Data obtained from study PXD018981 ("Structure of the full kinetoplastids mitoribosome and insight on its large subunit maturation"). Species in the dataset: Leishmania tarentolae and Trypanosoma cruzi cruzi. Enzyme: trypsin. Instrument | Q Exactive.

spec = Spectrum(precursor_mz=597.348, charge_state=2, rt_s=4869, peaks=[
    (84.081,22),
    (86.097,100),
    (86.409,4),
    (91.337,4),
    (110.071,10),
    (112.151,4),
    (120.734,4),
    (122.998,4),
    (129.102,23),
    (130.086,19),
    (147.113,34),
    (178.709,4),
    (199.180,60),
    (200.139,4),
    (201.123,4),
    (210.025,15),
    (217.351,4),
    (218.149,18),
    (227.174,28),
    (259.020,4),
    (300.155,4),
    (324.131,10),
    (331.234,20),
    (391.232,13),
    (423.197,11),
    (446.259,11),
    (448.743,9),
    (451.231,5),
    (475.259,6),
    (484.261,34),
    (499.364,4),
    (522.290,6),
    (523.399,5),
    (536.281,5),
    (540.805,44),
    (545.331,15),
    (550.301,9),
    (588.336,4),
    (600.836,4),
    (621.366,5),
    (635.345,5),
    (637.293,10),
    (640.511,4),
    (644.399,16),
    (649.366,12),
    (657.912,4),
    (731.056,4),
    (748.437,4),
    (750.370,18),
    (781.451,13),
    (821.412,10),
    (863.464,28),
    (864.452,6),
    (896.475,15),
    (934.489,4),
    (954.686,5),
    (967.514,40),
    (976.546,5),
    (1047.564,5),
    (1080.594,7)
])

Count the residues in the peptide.
It contains 11 residues.

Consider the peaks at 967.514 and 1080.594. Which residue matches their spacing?
The step is 113.080; leucine or isoleucine (L/I) has residue mass 113.084 and matches it.

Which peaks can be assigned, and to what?
147.113 y1+ +K
218.149 y2+ +A
331.234 y3+ +L
446.259 y4+ +D
545.331 y5+ +V
644.399 y6+ +V
781.451 y7+ +H
391.232 y7++
896.475 y8+ +D
448.743 y8++
967.514 y9+ +A
484.261 y9++
1080.594 y10+ +L
540.805 y10++
227.174 b2+ +IL
550.301 b5+ +ADH
649.366 b6+ +V
748.437 b7+ +V
863.464 b8+ +D
976.546 b9+ +L
1047.564 b10+ +A
129.102 y1-H2O+
130.086 y1-NH3+
200.139 y2-H2O+
201.123 y2-NH3+
475.259 y9-H2O++
199.180 a2+
621.366 a6+
588.336 precursor-H2O++
300.155 internal LAD
324.131 internal ADH
423.197 internal ADHV
451.231 internal DHVV
84.081 imm(K-NH3)
86.097 imm(L/I)
110.071 imm(H)

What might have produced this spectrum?
ILADHVVDLAK (near certain)

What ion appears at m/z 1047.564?
That's b10+ at m/z 1047.564, in other words the first 10 residues (ILADHVVDLA), charge 1+.

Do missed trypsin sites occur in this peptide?
There are none.

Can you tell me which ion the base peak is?
m/z 86.097 is labelled imm(L/I), which refers to the immonium ion of leucine or isoleucine.

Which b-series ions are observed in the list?
b2, b5, b6, b7, b8, b9 and b10.